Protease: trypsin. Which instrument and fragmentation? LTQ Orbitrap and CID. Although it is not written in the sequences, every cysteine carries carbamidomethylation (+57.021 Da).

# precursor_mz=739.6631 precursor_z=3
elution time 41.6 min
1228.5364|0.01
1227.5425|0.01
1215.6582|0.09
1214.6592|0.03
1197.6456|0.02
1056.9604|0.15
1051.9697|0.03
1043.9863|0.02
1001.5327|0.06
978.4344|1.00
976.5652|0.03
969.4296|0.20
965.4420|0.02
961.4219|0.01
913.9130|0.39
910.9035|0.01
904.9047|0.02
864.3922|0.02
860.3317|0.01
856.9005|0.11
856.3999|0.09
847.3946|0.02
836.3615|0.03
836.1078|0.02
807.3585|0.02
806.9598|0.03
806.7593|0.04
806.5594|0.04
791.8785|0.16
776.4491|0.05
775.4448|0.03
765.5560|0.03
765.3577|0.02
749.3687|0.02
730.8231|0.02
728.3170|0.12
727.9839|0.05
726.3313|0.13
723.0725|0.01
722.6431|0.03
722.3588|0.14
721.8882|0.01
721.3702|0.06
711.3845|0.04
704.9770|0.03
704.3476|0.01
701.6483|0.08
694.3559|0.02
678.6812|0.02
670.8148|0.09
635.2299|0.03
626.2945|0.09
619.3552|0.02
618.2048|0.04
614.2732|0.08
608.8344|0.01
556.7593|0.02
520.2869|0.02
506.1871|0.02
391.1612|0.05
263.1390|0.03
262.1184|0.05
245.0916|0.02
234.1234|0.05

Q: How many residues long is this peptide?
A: Number of residues: 19.

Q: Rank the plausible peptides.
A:
  NFEDEIEIDFTDSNHLAAH (confidence 0.99)

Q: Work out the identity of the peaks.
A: 978.4344 -> y17 2+, 913.9130 -> y16 2+, 969.4296 -> y17-H2O 2+, 791.8785 -> y14 2+, 726.3313 -> y13-H2O 2+, 856.9005 -> y15 2+ 13C, 856.3999 -> y15 2+, 670.8148 -> y12 2+, 614.2732 -> y11 2+, 701.6483 -> y18 3+, 234.1234 -> a2, 262.1184 -> b2, 391.1612 -> b3, 618.2048 -> b5-NH3, 635.2299 -> b5, 1051.9697 -> y18 2+, 556.7593 -> y10 2+, 904.9047 -> y16-H2O 2+, 864.3922 -> y8, 847.3946 -> y15-H2O 2+, 965.4420 -> y9, 749.3687 -> y7, 506.1871 -> b4, 245.0916 -> b2-NH3, 1228.5364 -> y11 13C, 860.3317 -> b7-NH3, 1227.5425 -> y11